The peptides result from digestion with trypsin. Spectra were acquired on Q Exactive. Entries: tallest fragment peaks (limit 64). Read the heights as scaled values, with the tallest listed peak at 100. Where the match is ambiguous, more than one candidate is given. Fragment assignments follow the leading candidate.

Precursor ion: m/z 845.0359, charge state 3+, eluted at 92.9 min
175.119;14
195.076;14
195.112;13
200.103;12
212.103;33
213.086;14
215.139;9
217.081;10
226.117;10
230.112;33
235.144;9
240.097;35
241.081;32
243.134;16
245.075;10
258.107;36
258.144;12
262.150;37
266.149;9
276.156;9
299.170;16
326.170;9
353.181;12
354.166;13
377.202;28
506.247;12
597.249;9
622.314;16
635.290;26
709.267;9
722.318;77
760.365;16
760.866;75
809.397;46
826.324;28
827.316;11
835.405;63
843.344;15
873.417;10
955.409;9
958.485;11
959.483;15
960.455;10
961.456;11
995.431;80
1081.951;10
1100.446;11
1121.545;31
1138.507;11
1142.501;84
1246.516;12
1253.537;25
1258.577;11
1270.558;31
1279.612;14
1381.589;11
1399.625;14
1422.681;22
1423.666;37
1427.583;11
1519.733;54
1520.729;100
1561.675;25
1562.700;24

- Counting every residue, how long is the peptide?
  It has 20 residues.

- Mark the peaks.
  276.16 y2, 377.20 y3, 506.25 y4, 635.29 y5, 722.32 y6, 835.41 y7, 995.43 y8, 1142.50 y9, 1270.56 y10, 1561.68 y12, 1081.95 y17++, 1138.51 y18++, 258.11 b2, 258.14 y2-H2O, 1253.54 y10-NH3, 1381.59 y11-NH3, 240.10 b2-H2O, 241.08 b2-NH3, 353.18 b3-H2O, 354.17 b3-NH3, 597.25 b5-H2O, 826.32 b7-H2O, 827.32 b7-NH3, 955.41 b8-NH3, 1246.52 b10-NH3, 230.11 a2, 215.14 int EL-CO, 217.08 int SE, 243.13 int EL, 245.08 int ED

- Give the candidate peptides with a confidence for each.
    QELEDNDKYQQFC(cam)LSEETEK (high)

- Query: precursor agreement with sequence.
  Theoretical m/z = 845.0394, thus error = -4.1 ppm.